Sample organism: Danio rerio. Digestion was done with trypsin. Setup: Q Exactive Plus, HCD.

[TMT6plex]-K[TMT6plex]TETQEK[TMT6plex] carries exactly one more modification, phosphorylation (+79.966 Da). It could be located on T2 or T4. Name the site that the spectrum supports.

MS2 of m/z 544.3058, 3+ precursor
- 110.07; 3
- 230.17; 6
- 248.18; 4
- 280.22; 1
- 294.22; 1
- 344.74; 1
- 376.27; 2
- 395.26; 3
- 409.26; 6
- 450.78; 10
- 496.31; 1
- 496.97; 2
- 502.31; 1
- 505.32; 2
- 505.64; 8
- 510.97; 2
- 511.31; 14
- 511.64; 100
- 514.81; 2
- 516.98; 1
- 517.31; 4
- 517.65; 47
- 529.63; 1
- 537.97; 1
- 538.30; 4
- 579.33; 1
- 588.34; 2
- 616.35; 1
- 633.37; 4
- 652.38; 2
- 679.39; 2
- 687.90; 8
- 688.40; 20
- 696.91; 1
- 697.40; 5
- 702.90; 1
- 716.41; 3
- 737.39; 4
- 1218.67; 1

Supporting ion data: b2++ at 344.74 and b3++ at 409.26. Fit: T4, not T2. The site turns out to be T4: [TMT6plex]-K[TMT6plex]TET[Phospho]QEK[TMT6plex].

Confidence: almost certain
Marked peaks:
511.64 → precursor-H3PO4+++
450.78 → b4-H3PO4++
409.26 → b3++
230.17 → intact tag
633.37 → y3
538.30 → precursor-H2O+++
716.41 → y4-H3PO4
376.27 → y1
505.32 → y2
514.81 → b5-H3PO4++
579.33 → b6-H3PO4++
294.22 → b1++
616.35 → y3-NH3
344.74 → b2++